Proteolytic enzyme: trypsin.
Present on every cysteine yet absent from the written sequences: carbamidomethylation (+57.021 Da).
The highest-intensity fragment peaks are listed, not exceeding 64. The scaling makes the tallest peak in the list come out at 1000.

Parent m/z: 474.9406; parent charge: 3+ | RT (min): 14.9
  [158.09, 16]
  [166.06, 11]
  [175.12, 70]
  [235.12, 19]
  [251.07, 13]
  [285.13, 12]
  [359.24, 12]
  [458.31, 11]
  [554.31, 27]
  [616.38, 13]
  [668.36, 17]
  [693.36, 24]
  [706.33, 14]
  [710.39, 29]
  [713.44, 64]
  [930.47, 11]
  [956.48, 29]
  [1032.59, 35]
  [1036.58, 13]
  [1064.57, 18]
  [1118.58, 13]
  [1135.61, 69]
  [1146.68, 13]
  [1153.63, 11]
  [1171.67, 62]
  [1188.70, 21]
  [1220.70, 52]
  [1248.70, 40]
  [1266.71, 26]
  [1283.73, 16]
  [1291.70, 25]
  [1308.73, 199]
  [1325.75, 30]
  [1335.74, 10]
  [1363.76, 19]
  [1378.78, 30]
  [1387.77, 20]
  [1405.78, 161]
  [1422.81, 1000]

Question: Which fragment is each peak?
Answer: 175.12 is y1 +R, 359.24 is y3 +AL, 458.31 is y4 +V, 616.38 is y6 +GT, 713.44 is y7 +P, 1032.59 is y9 +YR, 1188.70 is y10 +R, 1325.75 is y11 +H, 235.12 is b2 +PH, 710.39 is b5 +RYR, 1064.57 is b9, 1135.61 is b10 +A, 1248.70 is b11 +L, 158.09 is y1-NH3, 1171.67 is y10-NH3, 1308.73 is y11-NH3, 693.36 is b5-NH3, 1118.58 is b10-NH3, 1036.58 is a9, 1220.70 is a11, 1422.81 is parent

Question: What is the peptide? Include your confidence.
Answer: {"PHRYRPGTVALR": "99%"}

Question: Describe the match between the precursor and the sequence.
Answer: Calculated m/z: 474.9407; error: -0.3 ppm.

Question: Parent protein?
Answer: Histone H3.3 (H3-3A, P84243), residues 39 to 50; it is shared, with other genes numbering 5.

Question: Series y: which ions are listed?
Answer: y1, y3, y4, y6, y7, y9, y10 and y11.